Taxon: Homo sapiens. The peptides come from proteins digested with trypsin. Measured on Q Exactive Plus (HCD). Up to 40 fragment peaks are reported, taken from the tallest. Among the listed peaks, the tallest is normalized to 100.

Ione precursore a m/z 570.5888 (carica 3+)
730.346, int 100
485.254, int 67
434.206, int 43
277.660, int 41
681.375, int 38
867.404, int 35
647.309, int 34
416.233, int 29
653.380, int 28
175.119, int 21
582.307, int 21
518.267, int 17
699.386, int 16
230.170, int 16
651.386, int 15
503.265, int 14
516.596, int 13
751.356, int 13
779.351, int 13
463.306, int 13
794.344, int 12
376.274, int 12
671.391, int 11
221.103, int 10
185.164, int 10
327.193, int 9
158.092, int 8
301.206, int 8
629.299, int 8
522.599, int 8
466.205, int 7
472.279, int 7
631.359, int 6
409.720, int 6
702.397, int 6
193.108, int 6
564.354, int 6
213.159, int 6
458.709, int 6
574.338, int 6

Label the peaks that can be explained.
158.092: y1-NH3
175.119: y1
230.170: cleaved tag
301.206: b1
409.720: b6-H3PO4++
416.233: b2
434.206: y7-CH4SO++
458.709: b6++
466.205: y7++
485.254: b3-H3PO4
518.267: y4
582.307: b4-H3PO4
629.299: y5-H2O
647.309: y5
681.375: b5-H3PO4
730.346: y6-CH4SO
751.356: a5
779.351: b5
794.344: y6
867.404: y7-CH4SO

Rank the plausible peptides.
[TMT6plex]-ADS[Phospho]PVHM[Oxidation]EQQSR
Reliability: firm